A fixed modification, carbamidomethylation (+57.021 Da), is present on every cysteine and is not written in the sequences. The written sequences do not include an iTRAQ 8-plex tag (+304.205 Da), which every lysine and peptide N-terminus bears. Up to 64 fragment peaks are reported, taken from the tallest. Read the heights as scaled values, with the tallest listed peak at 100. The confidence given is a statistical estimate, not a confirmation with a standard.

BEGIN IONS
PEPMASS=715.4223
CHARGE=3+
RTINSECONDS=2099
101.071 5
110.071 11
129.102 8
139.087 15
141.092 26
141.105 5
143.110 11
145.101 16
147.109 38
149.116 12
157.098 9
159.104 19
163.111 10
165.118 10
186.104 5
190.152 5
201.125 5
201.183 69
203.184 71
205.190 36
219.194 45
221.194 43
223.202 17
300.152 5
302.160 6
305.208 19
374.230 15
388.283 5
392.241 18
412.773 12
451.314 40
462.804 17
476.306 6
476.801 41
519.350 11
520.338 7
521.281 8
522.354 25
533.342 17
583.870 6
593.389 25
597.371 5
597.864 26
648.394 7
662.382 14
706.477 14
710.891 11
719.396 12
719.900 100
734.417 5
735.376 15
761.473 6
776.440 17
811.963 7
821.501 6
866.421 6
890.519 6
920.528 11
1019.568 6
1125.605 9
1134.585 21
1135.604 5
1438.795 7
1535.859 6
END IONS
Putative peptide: SKQLEEDIAAK
Confidence: confident, 99%
Chemical formula: C73[13C]21H162N23[15N]3O29
Theoretical neutral mass: 2143.2617 Da
Precursor error: -7.7 ppm
Share of listed intensity explained: 37%
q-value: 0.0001
Species: Capra hircus
Precursor neutral mass: 2143.245 Da
What each peak is:
b_7(2+)	719.900
b_3(2+)	476.801
y_1	451.314
b_5(2+)	597.864
y_2	522.354
y_3	593.389
whole tag	305.208
b_1	392.241
b_4(2+)	533.342
b_8(2+)	776.440
b_6(2+)	662.382
y_4	706.477
b_2(2+)	412.773
b_7-H2O(2+)	710.891
b_7	1438.795
b_9(2+)	811.963
y_5	821.501
internal-DIA	300.152
Imm-Q	101.071

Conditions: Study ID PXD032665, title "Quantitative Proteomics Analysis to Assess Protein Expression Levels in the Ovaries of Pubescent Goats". The biological material was derived from Capra hircus. The sample: strain: Anhui white goat; material: ovary; itraq mix: prepubertal and pubertal ovaries. Enzymatic digestion was performed using trypsin. Spectra were acquired on Q Exactive HF.